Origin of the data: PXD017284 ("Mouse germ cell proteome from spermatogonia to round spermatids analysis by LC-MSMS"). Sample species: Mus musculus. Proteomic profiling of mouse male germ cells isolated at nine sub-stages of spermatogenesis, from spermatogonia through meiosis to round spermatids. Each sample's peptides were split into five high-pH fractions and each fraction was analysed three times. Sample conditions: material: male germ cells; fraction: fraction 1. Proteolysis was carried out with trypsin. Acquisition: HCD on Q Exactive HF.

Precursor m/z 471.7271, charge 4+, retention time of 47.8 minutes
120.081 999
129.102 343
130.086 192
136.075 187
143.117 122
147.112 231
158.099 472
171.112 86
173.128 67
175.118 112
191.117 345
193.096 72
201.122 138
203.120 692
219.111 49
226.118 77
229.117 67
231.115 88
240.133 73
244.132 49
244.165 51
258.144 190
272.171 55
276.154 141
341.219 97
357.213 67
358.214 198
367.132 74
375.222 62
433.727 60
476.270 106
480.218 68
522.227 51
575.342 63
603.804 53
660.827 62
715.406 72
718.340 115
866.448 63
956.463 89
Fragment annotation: y1+ at 147.112; y2+ at 276.154; y3+ at 375.222; y4+ at 476.270; y5+ at 575.342; y8+ at 956.463; y10++ at 603.804; y11++ at 660.827; y12++ at 718.340; b2+ at 231.115; b9++ at 522.227; y1-H2O+ at 129.102; y1-NH3+ at 130.086; y2-H2O+ at 258.144; y3-H2O+ at 357.213; a2+ at 203.120; internal VA-CO at 143.117; internal VA at 171.112; internal VT-CO at 173.128; internal AF-CO at 191.117; internal VT at 201.122; internal AF at 219.111; internal ID at 229.117; internal N(+0.98)NH at 367.132; internal N(+0.98)NHI at 480.218; F immonium at 120.081
Proposed sequence: MVAFN(+0.98)NHIDHEVTVEK
Confidence: 0.80
Alternatives: MVAFNN(+0.98)HIDHEVTVEK 0.15
These differ only in where the modification sits.
Precursor neutral mass: 1882.879 Da